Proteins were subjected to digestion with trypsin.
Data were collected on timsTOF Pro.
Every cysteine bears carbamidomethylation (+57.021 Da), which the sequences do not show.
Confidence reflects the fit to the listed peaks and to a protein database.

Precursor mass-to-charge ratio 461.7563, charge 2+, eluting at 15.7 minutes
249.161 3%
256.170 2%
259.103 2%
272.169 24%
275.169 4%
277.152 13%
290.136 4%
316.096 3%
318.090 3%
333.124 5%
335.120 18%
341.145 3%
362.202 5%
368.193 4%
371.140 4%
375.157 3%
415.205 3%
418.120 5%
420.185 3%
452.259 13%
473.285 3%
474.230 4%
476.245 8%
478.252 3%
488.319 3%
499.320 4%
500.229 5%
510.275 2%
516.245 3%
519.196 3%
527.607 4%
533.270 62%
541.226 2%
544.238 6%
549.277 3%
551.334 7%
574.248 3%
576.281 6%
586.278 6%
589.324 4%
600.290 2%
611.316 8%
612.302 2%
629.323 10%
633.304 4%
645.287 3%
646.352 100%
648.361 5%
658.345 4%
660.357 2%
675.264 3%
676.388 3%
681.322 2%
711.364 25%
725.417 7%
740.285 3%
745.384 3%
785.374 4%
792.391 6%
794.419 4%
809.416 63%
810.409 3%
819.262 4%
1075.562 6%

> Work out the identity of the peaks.
249.161 a2
259.103 int. GNS
275.169 y2
277.152 b2
362.202 y3
476.245 y4
516.245 y5-NH3
533.270 y5
629.323 y6-NH3
646.352 y6
792.391 y7-NH3
809.416 y7

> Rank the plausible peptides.
IYIGNSQK [firm, 99%]